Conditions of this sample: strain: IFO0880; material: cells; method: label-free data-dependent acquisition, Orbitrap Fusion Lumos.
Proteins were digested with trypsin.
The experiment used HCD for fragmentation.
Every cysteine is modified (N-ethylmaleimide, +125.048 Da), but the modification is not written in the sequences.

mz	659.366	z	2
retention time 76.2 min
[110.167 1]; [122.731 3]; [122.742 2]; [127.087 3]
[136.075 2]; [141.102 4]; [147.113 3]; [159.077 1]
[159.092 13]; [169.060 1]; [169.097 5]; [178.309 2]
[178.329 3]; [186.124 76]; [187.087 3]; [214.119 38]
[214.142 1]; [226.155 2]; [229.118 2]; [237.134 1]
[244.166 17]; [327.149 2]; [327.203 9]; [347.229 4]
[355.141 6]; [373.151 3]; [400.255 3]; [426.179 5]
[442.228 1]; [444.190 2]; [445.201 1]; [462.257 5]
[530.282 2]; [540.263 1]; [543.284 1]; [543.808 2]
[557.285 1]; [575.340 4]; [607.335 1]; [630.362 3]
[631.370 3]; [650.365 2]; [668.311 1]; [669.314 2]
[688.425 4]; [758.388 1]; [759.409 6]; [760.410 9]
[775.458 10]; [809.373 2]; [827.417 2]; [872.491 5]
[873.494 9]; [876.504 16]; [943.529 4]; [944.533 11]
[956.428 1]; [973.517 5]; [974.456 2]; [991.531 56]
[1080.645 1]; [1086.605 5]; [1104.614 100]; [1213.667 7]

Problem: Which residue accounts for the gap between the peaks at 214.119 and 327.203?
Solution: The spacing comes out at 113.084. That corresponds to leucine or isoleucine (L/I), residue mass 113.084.

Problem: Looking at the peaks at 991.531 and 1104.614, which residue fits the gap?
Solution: Gap: 113.083 | Match: leucine or isoleucine (L/I) | Residue mass: 113.084

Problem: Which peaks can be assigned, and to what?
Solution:
147.113  y1
347.229  y3
462.257  y4
575.340  y5
688.425  y6
775.458  y7
876.504  y8
991.531  y9
1104.614  y10
214.119  b2
327.203  b3
442.228  b4
973.517  y9-H2O
1086.605  y10-H2O
543.808  y10-H2O^2+
186.124  a2
650.365  parent-H2O^2+
229.118  int ID

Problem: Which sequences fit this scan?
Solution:
1. NVIDTSLLDSIK, 99%
Probably mixed in: EGWALEMVGVPK, 2+, precursor 658.34. Ions: y2 244.166, b3 373.151, y4 400.255, b4 444.190, y6 630.362, y7 759.409, y8 872.491, y9 943.529